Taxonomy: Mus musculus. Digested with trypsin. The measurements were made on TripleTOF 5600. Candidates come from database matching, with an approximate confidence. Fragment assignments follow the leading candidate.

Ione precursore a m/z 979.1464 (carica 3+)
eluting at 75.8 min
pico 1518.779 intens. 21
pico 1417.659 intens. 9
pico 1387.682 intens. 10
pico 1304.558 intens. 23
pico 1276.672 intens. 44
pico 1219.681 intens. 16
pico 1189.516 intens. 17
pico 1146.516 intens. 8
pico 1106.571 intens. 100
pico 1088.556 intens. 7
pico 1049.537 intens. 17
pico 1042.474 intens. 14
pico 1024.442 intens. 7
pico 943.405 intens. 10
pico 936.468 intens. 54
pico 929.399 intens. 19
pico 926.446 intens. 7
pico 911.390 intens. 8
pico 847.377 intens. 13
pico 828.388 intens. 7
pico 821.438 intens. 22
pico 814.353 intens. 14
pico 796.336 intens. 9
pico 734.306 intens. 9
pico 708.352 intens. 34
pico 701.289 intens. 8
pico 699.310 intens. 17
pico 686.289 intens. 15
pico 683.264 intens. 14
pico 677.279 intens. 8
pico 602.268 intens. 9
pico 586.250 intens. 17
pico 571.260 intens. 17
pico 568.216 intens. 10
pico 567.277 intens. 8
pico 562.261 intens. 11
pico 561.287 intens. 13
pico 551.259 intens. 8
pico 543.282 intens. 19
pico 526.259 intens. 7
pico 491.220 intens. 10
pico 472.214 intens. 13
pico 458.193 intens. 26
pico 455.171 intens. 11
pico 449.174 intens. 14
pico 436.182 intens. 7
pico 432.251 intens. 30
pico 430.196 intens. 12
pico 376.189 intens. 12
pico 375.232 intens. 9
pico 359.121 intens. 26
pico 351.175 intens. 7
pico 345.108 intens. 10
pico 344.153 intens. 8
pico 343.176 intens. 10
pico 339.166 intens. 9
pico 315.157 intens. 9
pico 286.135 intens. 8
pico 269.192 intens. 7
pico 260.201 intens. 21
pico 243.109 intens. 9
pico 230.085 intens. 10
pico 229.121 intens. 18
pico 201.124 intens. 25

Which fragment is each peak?
201.124 a2
229.121 b2
243.109 int(NQ)
260.201 y2
359.121 int(DQD)
376.189 int(DIF)
430.196 a5
432.251 y4
458.193 b5
543.282 y5-H2O
561.287 y5
686.289 b7
708.352 y6
796.336 b8-H2O
814.353 b8
821.438 y7
911.390 b9-H2O
929.399 b9
936.468 y8
1024.442 b10-H2O
1042.474 b10
1049.537 y9
1088.556 y10-H2O
1106.571 y10
1189.516 b11
1219.681 y11
1276.672 y12
1304.558 b12
1417.659 b13
1518.779 y14

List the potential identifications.
#1 DIDGGIDQDIFDINQGLGLDLFEGDIK (0.99)